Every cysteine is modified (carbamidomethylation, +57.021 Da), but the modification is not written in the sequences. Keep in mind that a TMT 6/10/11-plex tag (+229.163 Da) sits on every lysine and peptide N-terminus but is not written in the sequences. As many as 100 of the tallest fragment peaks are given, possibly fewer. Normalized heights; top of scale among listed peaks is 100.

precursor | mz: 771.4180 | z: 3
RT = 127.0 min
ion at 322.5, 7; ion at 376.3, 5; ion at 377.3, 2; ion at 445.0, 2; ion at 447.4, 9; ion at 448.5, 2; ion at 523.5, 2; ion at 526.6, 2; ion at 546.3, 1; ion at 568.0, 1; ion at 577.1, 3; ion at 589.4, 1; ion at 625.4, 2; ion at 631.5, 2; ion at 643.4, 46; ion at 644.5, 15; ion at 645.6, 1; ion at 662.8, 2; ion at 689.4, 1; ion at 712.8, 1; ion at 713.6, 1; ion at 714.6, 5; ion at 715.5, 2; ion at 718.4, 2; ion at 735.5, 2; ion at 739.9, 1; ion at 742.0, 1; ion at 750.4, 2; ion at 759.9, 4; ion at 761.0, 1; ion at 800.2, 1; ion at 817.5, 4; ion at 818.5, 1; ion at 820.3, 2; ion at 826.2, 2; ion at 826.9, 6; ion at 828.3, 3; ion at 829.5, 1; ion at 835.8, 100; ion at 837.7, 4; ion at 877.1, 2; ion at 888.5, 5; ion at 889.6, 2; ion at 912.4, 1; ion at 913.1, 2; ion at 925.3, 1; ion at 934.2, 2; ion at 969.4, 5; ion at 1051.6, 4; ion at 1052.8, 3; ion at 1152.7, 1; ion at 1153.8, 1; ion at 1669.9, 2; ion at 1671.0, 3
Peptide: FLVEVAYTDGCNAPVAK
Estimated confidence: 99%
Close rivals: none
Molecular formula: C99[13C]8H168N22[15N]2O30S
Calculated mass: 2311.2288 Da
Error: +1.5 ppm
Intensity explained: 77%
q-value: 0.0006
Measured neutral mass: 2311.232 Da
Specificity: one end was not made by the enzyme
Fragment annotation: 376.3 y1 +K | 447.4 y2 +A | 643.4 y4 +PV | 322.5 y4^2 | 714.6 y5 +A | 589.4 b3 +FLV | 718.4 b4 +E | 817.5 b5 +V | 888.5 b6 +A | 1051.6 b7 +Y | 577.1 b8^2 +T | 662.8 b10^2 +DG | 1669.9 b13 +CNA | 835.8 b13^2 | 448.5 y2+i | 644.5 y4+i | 715.5 y5+i | 818.5 b5+i | 889.6 b6+i | 1052.8 b7+i | 1671.0 b13+i

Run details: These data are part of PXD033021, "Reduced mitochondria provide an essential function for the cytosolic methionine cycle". The sample under study is from Paratrimastix pyriformis. Recorded for this sample: material: cells; tmt channels: differential centrifugation subcellular fractions (LOPIT). The proteins were cleaved with trypsin. Recorded with CID fragmentation (instrument: Orbitrap Fusion). Fragment m/z values are accurate only to about 0.5.